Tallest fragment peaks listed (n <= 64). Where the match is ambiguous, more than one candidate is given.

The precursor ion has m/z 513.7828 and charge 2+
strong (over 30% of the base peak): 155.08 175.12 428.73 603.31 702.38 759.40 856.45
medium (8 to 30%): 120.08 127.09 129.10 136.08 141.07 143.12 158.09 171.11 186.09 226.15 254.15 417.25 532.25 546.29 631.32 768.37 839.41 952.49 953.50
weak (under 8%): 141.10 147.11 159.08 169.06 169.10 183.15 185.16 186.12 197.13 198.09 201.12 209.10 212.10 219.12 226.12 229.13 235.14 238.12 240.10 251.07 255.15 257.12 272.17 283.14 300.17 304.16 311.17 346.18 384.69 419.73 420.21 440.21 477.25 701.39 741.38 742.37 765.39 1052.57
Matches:
#1 VAPGVGEIER (99%)
PTMs: none
Mass error: +0.5 ppm
Explained intensity: 68%
Protein: ubiquitinyl hydrolase 1 (PTSG_03791, F2U5E4)
Protein positions: 593-602
Species: Salpingoeca rosetta
Stretches of unproven order: V1-A2
Interpreted peaks: 175.12 (y1), 304.16 (y2), 417.25 (y3), 546.29 (y4), 603.31 (y5), 702.38 (y6), 759.40 (y7), 856.45 (y8), 428.73 (y8(2+)), 171.11 (b2), 158.09 (y1-NH3), 742.37 (y7-NH3), 419.73 (y8-H2O(2+)), 420.21 (y8-NH3(2+)), 143.12 (a2), 127.09 (internal PG-CO), 141.10 (internal AP-CO), 155.08 (internal PG), 169.10 (internal AP), 226.12 (internal APG), 254.15 (internal PGV), 311.17 (internal PGVG), 440.21 (internal PGVGE)

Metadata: Proteolysis: trypsin.